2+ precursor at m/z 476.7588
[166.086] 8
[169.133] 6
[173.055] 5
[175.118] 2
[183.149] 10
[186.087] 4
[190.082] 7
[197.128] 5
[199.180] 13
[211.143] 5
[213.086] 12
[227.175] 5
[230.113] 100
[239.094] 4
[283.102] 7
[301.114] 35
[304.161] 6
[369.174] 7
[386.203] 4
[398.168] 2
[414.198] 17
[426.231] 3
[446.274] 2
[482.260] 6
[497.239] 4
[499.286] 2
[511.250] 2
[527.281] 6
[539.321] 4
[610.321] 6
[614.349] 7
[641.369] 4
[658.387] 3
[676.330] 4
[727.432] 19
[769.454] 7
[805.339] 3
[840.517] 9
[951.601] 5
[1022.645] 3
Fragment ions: 230.113 y2; 426.231 y4; 539.321 y5; 173.055 b2; 301.114 b3; 414.198 b4; 527.281 b5; 213.086 y2-NH3; 283.102 b3-H2O; 386.203 a4; 499.286 a5; 169.133 internal PV-CO; 183.149 internal LP-CO; 186.087 internal GQ; 197.128 internal PV; 199.180 internal IL-CO; 211.143 internal LP; 227.175 internal IL
Candidates, best first:
1) DGQILPVPN - 0.99
Modifications: none
Calculated mass: 951.5025 Da
Intensity explained: 67%
Cleavages seen: 5 of 8
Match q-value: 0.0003
Termini: one end was not made by the enzyme

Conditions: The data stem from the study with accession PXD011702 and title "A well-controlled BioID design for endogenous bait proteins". The sample originates from Homo sapiens. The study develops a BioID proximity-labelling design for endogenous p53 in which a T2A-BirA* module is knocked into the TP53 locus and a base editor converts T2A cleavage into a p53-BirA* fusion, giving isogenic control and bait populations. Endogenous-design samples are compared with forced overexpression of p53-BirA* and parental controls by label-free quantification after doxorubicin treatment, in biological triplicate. Sample conditions: strain: HCT116; material: cells; treatment: doxorubicin and biotin; dose: doxorubicin 1 µM; biotin 50 µM; time: 24 h; medium: McCoy's 5A with dialyzed FBS; extract: streptavidin enrichment of biotinylated proteins. The sample was digested using trypsin. Spectra from Q Exactive. The software merged each recognised isotope cluster into one peak at charge 1.